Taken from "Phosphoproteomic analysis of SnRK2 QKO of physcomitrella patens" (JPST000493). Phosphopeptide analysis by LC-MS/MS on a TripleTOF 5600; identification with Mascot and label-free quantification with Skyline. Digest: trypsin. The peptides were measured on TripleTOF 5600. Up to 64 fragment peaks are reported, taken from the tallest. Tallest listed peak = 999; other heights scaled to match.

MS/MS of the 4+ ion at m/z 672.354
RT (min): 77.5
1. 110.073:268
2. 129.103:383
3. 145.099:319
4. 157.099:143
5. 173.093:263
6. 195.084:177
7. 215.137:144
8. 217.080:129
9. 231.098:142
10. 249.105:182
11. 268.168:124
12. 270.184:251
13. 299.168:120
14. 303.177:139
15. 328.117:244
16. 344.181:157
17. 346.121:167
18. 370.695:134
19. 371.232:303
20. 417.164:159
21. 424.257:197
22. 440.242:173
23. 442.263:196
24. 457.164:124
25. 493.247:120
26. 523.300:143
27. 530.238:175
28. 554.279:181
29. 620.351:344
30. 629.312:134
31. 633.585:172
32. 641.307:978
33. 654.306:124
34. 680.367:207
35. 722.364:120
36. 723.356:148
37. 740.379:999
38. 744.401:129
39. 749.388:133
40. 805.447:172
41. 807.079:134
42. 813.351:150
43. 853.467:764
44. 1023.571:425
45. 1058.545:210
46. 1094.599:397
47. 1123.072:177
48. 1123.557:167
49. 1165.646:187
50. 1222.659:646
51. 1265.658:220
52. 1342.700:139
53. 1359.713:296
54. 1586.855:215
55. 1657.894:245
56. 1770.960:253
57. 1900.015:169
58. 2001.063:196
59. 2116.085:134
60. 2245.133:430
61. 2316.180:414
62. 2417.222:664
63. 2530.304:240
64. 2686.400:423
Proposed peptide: GVITAEDTELAVQHGAAGIIVSNHGAR
Certainty: very strong
PTMs: none | Formula: C114H188N36O39 | Monoisotopic mass: 2685.3834 Da | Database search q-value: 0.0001
Ion assignments: 110.073 imm H, 129.103 a2, 145.099 internal-TA-28, 157.099 b2, 173.093 internal-TA, 215.137 internal-IT, 231.098 internal-TE, 270.184 b3, 303.177 y3, 344.181 internal-TEL, 370.695 y7^2, 371.232 b4, 417.164 internal-TAED, 424.257 b5-18, 440.242 y4, 442.263 b5, 554.279 y5, 641.307 y6, 680.367 y14^2, 722.364 y7-18, 723.356 y7-17, 740.379 y7, 744.401 y15^2, 853.467 y8, 1023.571 y10, 1058.545 y21^2, 1094.599 y11, 1123.072 y22^2, 1165.646 y12, 1222.659 y13, 1265.658 y25^2, 1342.700 y14-17, 1359.713 y14, 1586.855 y16, 1657.894 y17, 1770.960 y18, 1900.015 y19, 2001.063 y20, 2116.085 y21, 2245.133 y22, 2316.180 y23, 2417.222 y24, 2530.304 y25, 2686.400 precursor